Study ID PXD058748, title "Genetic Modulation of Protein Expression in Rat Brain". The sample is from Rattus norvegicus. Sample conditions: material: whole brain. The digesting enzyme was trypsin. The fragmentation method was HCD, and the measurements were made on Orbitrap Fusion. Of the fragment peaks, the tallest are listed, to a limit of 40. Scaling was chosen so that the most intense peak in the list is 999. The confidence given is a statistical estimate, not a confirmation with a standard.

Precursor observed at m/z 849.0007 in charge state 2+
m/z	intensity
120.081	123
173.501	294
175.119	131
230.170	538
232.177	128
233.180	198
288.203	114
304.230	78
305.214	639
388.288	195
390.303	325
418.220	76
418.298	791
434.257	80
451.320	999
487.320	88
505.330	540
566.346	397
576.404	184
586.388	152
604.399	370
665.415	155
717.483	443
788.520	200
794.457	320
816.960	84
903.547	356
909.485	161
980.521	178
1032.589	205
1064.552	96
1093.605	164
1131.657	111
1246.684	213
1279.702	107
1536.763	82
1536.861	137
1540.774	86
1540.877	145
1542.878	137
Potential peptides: {"(tmtpro)-LSVLADEVDK(tmtpro)": 0.99}
Modifications: a TMTpro tag on the N-terminus and a TMTpro tag on K10 | Calculated monoisotopic mass: 1695.9904 Da | Precursor mass error: -2.1 ppm | Cleavages seen: 9 of 9 | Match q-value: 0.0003 | Protein match: Myotubularin related protein 10 (Mtmr10, G3V810) | Measured neutral mass: 1695.987 Da | Residues the ladder does not order: none
Peaks accounted for:
ion	m/z
y_1 +K(tmtpro)	451.320
y_2 +D	566.346
y_3 +V	665.415
y_4 +E	794.457
y_5 +D	909.485
y_6 +A	980.521
y_7 +L	1093.605
y_9 +SV	1279.702
b_1 +(tmtpro)-L	418.298
b_2 +S	505.330
b_3 +V	604.399
b_4 +L	717.483
b_5 +A	788.520
b_6 +D	903.547
b_7 +E	1032.589
b_8 +V	1131.657
b_9 +D	1246.684
b_2-H2O	487.320
b_3-H2O	586.388
a_1	390.303
a_3	576.404
whole tag	305.214